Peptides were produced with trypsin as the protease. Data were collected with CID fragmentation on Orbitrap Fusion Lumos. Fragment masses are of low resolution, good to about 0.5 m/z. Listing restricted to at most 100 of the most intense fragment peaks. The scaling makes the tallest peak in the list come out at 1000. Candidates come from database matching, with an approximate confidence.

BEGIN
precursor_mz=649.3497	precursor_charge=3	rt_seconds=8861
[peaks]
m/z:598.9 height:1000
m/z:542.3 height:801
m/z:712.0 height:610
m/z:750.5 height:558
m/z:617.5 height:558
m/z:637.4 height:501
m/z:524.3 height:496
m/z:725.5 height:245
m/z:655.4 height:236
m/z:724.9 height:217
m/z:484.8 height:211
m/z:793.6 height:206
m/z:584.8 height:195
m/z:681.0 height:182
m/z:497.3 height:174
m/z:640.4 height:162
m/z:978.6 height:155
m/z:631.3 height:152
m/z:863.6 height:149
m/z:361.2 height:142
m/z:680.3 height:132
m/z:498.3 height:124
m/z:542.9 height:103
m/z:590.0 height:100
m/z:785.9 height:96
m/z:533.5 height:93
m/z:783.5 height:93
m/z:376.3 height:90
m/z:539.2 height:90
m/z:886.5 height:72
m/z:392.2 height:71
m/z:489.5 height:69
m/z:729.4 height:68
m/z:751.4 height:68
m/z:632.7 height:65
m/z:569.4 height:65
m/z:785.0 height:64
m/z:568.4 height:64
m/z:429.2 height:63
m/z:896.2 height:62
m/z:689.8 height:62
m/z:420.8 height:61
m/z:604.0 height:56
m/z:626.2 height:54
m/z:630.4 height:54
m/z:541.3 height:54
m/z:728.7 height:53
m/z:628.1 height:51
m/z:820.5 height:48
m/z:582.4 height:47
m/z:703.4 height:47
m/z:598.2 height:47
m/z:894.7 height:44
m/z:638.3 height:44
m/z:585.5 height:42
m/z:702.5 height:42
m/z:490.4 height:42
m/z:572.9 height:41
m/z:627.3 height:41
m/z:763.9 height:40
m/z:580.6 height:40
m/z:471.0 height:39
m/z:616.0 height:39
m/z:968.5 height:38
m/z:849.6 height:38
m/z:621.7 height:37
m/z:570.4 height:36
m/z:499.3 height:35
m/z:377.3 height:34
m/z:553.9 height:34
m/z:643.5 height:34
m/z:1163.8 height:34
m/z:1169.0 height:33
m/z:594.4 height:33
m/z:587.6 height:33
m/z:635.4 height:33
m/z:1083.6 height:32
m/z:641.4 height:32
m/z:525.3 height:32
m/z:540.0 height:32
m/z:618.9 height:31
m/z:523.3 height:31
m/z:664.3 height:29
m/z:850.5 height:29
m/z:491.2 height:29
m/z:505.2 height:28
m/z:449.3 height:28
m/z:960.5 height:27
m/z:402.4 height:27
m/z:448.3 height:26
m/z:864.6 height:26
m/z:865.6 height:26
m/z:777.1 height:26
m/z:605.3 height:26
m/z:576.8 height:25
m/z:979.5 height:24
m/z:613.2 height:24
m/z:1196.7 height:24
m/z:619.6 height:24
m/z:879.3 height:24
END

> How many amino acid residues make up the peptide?
Number of residues: 14.

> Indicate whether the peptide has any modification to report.
Yes. Reportable: a TMT 6/10/11-plex tag on the N-terminus.

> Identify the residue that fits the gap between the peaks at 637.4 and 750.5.
Between the peaks lies a gap of 113.1, matching leucine or isoleucine (L/I), for which the residue mass is 113.1.

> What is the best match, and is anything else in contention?
1. (+229.16)-HSSLEGQDIILYWR (prob. 0.99)

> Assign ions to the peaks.
y2 (361.2) | b7(2+) (484.8) | y3 (524.3) | y3 isotope (525.3) | b8-H2O(2+) (533.5) | b3 (541.3) | b8(2+) (542.3) | b9-H2O(2+) (590.0) | b9(2+) (598.9) | y4 (637.4) | y4 isotope (638.3) | b10(2+) (655.4) | b11(2+) (712.0) | y5 (750.5) | y5 isotope (751.4) | b5 (783.5) | b12(2+) (793.6) | y6 (863.6) | y6 isotope (864.6) | b7 (968.5) | y7 (978.6) | y7 isotope (979.5) | b8 (1083.6) | b9 (1196.7)

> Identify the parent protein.
T-cell surface glycoprotein CD1b (CD1B, P29016), residues 283 to 296.

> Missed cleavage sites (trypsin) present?
Zero missed sites.